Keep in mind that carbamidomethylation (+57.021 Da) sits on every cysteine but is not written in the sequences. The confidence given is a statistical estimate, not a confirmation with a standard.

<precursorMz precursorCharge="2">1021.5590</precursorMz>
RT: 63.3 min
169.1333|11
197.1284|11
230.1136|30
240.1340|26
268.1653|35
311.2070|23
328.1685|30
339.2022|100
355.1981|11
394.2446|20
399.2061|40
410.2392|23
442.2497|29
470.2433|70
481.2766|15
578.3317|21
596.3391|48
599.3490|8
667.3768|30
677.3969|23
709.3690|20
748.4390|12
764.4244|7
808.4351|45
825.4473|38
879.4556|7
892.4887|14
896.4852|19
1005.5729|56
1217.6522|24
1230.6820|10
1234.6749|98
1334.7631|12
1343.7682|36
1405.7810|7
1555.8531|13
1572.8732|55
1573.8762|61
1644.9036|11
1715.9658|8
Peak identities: 169.1333 (internal PV-CO), 197.1284 (internal PV), 230.1136 (y2), 240.1340 (internal AAP), 268.1653 (internal PVA), 328.1685 (b3), 339.2022 (internal PVAA), 355.1981 (internal PEK), 399.2061 (b4), 410.2392 (internal PAAVA), 442.2497 (a5), 470.2433 (b5), 596.3391 (internal PEKGAL), 599.3490 (y6), 667.3768 (y14^2+), 709.3690 (b8), 808.4351 (b9), 825.4473 (y8), 879.4556 (y9-NH3), 896.4852 (y9), 1234.6749 (y13), 1555.8531 (y17-NH3), 1572.8732 (y17), 1573.8762 (y17 13C)
Best match: MPVAAPAAVPAAVAPEKGALPN
Conf.: very likely
Could also be: none in contention
Formula: C92H152N24O26S
Matched intensity: 74%
Backbone bonds with an ion: 9 of 21
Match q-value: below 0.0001

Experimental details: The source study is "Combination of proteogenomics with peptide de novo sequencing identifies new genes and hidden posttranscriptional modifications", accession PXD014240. Source organism: Sordaria macrospora. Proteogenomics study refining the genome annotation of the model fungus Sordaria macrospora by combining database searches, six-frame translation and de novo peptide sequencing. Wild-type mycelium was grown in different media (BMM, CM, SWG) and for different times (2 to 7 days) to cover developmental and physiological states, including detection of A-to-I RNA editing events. Conditions of this sample: strain: R19027 (wild type); genotype: wild type; genome: PRJNA391581; material: mycelium; time: 7 days; medium: BMM liquid medium; method: trypsin digestion, pH 8. Proteins were proteolysed with trypsin.